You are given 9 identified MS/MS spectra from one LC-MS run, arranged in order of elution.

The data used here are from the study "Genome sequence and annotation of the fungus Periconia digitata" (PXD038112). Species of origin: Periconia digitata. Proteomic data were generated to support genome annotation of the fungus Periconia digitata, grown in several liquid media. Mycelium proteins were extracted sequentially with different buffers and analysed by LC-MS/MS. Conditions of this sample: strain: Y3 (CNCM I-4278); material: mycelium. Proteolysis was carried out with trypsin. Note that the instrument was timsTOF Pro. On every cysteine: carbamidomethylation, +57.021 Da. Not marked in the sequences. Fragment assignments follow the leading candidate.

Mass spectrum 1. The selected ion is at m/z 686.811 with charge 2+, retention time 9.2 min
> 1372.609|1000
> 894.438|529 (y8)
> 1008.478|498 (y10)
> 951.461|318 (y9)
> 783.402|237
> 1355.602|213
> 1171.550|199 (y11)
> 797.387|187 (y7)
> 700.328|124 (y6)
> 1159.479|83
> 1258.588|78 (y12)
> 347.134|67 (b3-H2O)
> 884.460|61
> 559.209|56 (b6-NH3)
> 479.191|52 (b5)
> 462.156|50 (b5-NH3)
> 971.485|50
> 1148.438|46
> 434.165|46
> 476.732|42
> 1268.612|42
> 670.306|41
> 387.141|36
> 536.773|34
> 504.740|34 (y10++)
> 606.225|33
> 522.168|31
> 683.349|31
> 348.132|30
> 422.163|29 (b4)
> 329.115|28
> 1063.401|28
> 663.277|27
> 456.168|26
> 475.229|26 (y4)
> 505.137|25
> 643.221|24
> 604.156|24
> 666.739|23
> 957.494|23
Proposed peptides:
- NSYGGPPPQQDGR (0.99)

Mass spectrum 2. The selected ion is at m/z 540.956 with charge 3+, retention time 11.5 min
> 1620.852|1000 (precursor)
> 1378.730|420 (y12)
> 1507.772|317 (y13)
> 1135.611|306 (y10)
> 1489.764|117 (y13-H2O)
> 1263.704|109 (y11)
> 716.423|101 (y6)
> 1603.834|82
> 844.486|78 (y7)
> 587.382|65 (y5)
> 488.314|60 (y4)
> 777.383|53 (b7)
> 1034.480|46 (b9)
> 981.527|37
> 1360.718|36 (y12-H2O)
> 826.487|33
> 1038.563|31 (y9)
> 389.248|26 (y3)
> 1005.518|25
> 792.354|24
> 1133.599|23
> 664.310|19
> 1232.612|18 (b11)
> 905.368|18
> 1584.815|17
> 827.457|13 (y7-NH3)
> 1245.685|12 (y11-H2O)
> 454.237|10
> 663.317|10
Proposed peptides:
- LEDKPGHQEVVLTR (0.99)

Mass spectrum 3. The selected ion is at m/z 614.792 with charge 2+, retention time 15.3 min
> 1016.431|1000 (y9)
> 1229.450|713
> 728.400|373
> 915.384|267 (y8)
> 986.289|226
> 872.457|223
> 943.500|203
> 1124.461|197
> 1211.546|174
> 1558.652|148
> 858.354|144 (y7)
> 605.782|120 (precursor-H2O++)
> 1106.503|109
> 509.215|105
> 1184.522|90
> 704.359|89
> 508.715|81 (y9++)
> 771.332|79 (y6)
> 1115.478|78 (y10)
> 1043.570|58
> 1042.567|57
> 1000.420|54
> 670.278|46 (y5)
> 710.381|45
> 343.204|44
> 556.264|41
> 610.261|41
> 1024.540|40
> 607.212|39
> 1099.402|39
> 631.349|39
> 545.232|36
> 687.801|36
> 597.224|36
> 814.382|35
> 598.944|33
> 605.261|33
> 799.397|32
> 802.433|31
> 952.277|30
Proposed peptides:
- LVTGSTDCTFK (0.99)

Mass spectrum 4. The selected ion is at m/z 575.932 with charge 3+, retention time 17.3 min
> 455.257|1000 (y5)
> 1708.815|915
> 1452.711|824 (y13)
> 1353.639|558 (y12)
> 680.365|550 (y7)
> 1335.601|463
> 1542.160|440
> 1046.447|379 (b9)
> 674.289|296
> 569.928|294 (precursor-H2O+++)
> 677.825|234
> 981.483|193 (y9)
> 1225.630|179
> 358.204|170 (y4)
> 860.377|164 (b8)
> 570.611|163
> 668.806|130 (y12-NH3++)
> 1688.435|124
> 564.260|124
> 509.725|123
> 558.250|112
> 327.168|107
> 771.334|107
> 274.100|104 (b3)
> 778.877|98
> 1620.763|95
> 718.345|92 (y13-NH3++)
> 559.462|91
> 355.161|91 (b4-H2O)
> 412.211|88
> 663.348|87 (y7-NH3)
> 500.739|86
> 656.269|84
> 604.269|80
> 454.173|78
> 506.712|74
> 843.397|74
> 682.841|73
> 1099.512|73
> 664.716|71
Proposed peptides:
- DGTVEDKDWPQPGPGK (0.90)

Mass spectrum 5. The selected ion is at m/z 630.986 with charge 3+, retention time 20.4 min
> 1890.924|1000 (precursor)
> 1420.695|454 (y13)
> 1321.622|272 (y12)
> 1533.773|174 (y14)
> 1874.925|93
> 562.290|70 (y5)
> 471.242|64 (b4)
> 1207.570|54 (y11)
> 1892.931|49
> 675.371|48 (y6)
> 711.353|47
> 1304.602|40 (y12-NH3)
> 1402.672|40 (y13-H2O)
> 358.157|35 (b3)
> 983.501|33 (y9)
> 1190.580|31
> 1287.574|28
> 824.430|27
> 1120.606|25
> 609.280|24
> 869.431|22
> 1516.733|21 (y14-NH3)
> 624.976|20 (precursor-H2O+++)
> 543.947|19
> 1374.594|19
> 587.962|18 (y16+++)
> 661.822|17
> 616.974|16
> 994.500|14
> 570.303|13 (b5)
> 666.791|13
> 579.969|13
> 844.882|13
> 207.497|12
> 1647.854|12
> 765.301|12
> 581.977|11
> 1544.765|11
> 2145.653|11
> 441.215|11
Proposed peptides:
- [Acetyl]-SDLLVNSHNGHLTASQR (0.90)

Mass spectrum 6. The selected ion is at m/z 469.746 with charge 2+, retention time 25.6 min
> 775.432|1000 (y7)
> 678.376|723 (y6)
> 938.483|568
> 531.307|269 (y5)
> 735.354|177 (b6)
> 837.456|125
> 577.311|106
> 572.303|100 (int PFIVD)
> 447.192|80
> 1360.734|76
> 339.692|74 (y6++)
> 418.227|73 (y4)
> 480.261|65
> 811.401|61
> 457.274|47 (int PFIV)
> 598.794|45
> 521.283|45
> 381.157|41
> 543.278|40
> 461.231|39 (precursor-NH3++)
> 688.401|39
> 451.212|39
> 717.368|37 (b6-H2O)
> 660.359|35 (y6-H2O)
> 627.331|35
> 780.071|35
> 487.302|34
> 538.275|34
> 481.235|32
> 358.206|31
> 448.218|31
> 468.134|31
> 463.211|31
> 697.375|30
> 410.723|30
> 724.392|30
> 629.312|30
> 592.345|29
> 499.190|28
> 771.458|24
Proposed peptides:
- YPFIVDGK (0.98)

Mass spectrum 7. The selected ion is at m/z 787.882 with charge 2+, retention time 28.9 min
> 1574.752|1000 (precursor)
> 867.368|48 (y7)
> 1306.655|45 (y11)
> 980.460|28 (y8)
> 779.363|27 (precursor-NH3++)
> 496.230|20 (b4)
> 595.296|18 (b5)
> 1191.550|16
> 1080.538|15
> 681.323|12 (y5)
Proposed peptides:
- HMNLVLADTEEFR (0.90)

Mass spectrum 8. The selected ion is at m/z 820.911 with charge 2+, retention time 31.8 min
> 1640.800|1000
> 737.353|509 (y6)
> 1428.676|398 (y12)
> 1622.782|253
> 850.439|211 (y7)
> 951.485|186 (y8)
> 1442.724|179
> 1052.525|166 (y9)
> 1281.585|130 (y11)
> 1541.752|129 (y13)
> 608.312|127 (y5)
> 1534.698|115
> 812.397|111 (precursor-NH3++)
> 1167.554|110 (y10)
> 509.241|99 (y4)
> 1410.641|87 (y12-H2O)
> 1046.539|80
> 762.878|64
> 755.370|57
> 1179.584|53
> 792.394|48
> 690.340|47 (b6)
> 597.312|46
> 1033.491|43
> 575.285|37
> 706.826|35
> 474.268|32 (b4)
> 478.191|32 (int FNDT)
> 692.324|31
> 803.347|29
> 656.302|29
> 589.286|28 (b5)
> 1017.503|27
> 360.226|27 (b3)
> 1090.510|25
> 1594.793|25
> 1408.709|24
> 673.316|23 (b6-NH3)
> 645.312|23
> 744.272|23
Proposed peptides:
- VLFNDTTIEVNYGR (0.99)

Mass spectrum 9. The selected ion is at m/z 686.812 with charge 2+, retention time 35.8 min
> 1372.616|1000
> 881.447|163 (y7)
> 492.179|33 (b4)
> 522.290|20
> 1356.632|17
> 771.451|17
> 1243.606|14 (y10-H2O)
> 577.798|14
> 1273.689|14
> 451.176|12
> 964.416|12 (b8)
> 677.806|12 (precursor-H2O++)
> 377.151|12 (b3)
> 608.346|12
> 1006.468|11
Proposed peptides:
- [Gln->pyro-Glu]-QQHDPFDLFSR (0.90)